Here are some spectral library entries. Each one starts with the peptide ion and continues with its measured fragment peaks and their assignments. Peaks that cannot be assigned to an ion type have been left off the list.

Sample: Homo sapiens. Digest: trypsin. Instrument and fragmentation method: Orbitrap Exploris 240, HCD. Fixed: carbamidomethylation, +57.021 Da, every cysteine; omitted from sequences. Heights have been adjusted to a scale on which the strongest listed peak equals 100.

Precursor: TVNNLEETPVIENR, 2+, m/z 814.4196
173.13 | 53 a2
175.12 | 10 y1
201.10 | 9 internal-NN-CO
201.12 | 19 b2
229.09 | 33 internal-NN
243.13 | 5 internal-LE
289.16 | 20 y2
315.17 | 10 b3
342.18 | 18 internal-NNL
412.18 | 11 b4-NH3
418.21 | 16 y3
429.21 | 12 b4
525.27 | 6 b5-NH3
531.29 | 15 y4
542.30 | 12 b5
710.38 | 6 y6-NH3
727.41 | 78 y6
828.46 | 43 y7
939.49 | 11 y8-H2O
957.50 | 61 y8
1068.54 | 16 y9-H2O
1069.52 | 6 y9-NH3
1086.54 | 100 y9
1199.63 | 25 y10
1313.68 | 18 y11
1410.69 | 6 y12-NH3
1427.70 | 19 y12
P(correct): 99%

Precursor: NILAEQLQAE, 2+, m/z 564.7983
130.05 | 16 y1-H2O
148.06 | 81 y1
185.13 | 7 internal-LA
200.10 | 6 internal-QA
200.14 | 100 a2
201.09 | 14 y2-H2O
219.10 | 47 y2
228.13 | 49 b2
240.10 | 6 internal-EQ-H2O
242.15 | 24 internal-QL
258.11 | 9 internal-EQ
314.17 | 7 internal-LAE
329.15 | 29 y3-H2O
341.22 | 30 b3
412.26 | 14 b4
442.23 | 17 y4-H2O
541.30 | 12 b5
652.33 | 5 b6-NH3
669.35 | 14 b6
P(correct): 99%

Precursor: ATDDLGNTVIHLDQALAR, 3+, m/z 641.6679
155.08 | 23 b2-H2O
173.09 | 45 b2
175.12 | 34 y1
201.12 | 15 internal-TV
217.08 | 13 internal-TD
231.06 | 11 internal-DD
255.11 | 13 internal-GNT-H2O
270.11 | 15 b3-H2O
273.12 | 15 internal-GNT
332.11 | 25 internal-TDD
403.15 | 19 b4
462.26 | 25 y8²⁺
518.80 | 11 y9²⁺
558.33 | 33 y5
673.36 | 33 y6
704.39 | 46 y13²⁺
760.93 | 16 y14²⁺
786.44 | 50 y7
818.44 | 16 y15²⁺
875.96 | 18 y16²⁺
923.50 | 100 y8
1036.59 | 71 y9
1135.66 | 18 y10
P(correct): 99%

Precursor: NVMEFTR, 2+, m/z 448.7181
102.06 | 3 imm(E)
104.05 | 7 imm(M)
112.09 | 2 imm(R-NH3)
120.08 | 15 imm(F)
158.09 | 3 y1-NH3
175.12 | 17 y1
186.12 | 100 a2
214.12 | 16 b2
233.10 | 2 internal-ME-CO
249.12 | 3 internal-FT
259.14 | 6 y2-NH3
261.09 | 7 internal-ME
276.17 | 5 y2
406.21 | 5 y3-NH3
423.24 | 16 y3
534.27 | 3 y4-H2O
552.28 | 24 y4
683.32 | 79 y5
P(correct): 99%